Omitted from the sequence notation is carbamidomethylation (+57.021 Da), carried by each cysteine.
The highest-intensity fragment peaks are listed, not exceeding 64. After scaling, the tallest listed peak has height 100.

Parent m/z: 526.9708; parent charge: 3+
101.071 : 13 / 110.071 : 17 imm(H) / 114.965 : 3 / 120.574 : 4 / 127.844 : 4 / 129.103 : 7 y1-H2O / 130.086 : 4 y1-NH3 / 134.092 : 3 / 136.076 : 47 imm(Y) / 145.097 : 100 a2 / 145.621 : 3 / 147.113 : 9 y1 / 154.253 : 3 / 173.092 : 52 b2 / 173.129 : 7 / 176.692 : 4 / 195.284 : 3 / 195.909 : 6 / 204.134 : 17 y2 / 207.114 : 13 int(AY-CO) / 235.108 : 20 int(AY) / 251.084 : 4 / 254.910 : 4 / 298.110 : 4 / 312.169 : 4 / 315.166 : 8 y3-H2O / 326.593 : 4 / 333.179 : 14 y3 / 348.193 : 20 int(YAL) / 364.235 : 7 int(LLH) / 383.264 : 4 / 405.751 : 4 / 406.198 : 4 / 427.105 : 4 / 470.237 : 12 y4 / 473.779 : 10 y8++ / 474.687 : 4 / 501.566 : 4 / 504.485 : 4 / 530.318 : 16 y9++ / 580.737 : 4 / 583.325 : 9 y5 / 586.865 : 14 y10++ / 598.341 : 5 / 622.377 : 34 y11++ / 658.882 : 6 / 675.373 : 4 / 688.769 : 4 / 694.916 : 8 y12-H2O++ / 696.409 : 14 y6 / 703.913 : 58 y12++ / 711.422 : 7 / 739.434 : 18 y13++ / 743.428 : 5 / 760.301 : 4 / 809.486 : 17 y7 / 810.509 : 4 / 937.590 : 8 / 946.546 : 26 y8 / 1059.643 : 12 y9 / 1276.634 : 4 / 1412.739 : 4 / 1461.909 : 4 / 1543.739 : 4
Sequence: TAYALLHLLLHEGK
Assignment confidence: firm
Formula: C74H119N19O19
Monoisotopic mass: 1577.8930 Da
Backbone bonds with an ion: 13 of 13
Measured neutral mass: 1577.891 Da
Residues whose order the peaks leave open: none

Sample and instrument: Sample species: Homo sapiens. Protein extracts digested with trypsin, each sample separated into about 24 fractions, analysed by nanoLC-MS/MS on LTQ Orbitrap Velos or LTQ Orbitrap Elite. The fragments were produced by HCD.